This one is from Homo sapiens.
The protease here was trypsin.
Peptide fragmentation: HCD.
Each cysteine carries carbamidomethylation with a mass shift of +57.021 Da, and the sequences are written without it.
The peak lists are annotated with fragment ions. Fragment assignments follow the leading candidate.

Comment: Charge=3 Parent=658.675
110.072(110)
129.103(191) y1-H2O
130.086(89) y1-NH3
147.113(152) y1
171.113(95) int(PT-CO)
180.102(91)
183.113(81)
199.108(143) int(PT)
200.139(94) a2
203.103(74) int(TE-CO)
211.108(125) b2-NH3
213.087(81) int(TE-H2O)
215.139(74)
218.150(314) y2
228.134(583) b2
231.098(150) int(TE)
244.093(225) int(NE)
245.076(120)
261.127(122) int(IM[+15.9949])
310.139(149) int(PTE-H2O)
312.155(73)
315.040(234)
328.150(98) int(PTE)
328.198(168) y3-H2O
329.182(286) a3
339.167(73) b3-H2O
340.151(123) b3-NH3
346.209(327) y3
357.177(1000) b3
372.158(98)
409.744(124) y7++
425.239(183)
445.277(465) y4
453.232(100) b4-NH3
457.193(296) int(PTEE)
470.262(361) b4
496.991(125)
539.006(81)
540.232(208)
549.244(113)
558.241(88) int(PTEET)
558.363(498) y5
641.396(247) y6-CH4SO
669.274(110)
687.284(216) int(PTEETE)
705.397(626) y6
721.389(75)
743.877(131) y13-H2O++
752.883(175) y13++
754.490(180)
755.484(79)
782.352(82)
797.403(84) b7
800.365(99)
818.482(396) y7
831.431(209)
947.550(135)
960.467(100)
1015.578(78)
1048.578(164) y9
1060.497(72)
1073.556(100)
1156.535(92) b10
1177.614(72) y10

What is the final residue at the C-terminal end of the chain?
K = lysine.

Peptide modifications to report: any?
Yes - oxidation on M12.

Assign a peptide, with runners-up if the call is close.
INELPTEETEIM[+15.9949]IVQAK
Estimated probability: 99%